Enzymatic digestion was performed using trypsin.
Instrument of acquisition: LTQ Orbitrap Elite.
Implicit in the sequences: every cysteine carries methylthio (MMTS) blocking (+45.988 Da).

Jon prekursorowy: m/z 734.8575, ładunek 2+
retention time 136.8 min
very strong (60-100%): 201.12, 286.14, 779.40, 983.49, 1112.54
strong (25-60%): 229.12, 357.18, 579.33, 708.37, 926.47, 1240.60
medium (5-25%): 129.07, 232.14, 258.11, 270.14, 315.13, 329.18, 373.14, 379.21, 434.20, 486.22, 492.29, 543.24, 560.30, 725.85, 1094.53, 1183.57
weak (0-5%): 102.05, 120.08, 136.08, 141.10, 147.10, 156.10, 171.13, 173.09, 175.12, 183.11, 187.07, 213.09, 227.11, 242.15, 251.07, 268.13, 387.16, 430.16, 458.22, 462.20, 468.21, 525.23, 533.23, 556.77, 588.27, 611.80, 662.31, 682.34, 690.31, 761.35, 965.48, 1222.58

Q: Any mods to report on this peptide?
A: No, nothing to report.

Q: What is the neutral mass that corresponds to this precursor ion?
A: From (m/z − 1.00728) × 2 we get 1467.700 Da.

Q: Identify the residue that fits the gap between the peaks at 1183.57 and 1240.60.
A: The gap is 57.03, which matches glycine (G), residue mass 57.02.

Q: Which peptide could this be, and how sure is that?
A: DIGAEGFAESLFGR - 0.99

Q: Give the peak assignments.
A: 102.05 [E immonium]; 120.08 [F immonium]; 129.07 [int GA]; 175.12 [y1]; 187.07 [int EG]; 201.12 [a2]; 229.12 [b2]; 232.14 [y2]; 242.15 [int IGA]; 258.11 [int GAE]; 268.13 [b3-H2O]; 286.14 [b3]; 315.13 [int GAEG]; 329.18 [a4]; 357.18 [b4]; 379.21 [y3]; 458.22 [a5]; 468.21 [b5-H2O]; 486.22 [b5]; 492.29 [y4]; 525.23 [b6-H2O]; 543.24 [b6]; 556.77 [y10 2+]; 579.33 [y5]; 611.80 [y12-H2O 2+]; 662.31 [a7]; 690.31 [b7]; 708.37 [y6]; 725.85 [prec-H2O 2+]; 779.40 [y7]; 926.47 [y8]; 965.48 [y9-H2O]; 983.49 [y9]; 1094.53 [y10-H2O]; 1112.54 [y10]; 1183.57 [y11]; 1222.58 [y12-H2O]; 1240.60 [y12]

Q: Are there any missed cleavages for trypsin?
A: None.

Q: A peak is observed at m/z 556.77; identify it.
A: The peak at m/z 556.77 is the ion y10 2+, which here means the last 10 residues (EGFAESLFGR), charge 2+.